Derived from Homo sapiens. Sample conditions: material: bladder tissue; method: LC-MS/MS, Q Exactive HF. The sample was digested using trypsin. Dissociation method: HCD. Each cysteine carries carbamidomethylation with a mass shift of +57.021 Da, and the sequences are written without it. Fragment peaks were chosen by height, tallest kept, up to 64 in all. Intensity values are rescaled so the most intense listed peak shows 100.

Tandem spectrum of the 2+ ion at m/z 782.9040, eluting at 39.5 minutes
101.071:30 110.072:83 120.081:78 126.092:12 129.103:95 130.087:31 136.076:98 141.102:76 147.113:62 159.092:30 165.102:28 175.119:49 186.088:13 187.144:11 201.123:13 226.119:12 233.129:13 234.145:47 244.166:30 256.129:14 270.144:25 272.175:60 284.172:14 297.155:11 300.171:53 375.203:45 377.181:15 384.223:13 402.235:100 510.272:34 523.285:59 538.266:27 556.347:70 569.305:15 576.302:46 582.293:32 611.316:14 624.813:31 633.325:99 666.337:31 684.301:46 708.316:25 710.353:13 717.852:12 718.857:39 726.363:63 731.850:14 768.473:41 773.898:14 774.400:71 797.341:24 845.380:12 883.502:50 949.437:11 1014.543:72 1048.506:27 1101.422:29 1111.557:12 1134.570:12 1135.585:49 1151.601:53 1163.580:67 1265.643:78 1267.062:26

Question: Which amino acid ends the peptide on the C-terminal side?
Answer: It is lysine (K).

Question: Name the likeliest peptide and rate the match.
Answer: IWNHMDRPLPASK
Reliability: 99%
Also possible: -

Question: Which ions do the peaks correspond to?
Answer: H immonium (110.072), y1-H2O (129.103), y1-NH3 (130.087), y1 (147.113), W immonium (159.092), y2 (234.145), PAS internal (256.129), a2 (272.175), b2 (300.171), y4-H2O (384.223), y4 (402.235), y10++ (576.302), b9++ (582.293), y11-NH3++ (624.813), y11++ (633.325), b11++ (666.337), y12-NH3++ (717.852), y12++ (726.363), y7 (768.473), precursor-H2O++ (773.898), precursor-NH3++ (774.400), b6 (797.341), y8 (883.502), y9 (1014.543), y10-NH3 (1134.570), a9 (1135.585), y10 (1151.601), b9 (1163.580), y11 (1265.643)

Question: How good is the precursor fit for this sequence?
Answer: Against the calculated m/z of 782.9063, the error is -2.9 ppm.

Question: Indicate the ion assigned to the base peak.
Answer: The ion observed at m/z 402.235 is y4. It represents the last 4 residues (PASK), charge 1+.

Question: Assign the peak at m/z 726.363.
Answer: m/z 726.363 is due to y12++, that is, the last 12 residues (WNHMDRPLPASK), charge 2+.

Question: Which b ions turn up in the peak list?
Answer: b2, b6, b9 and b11.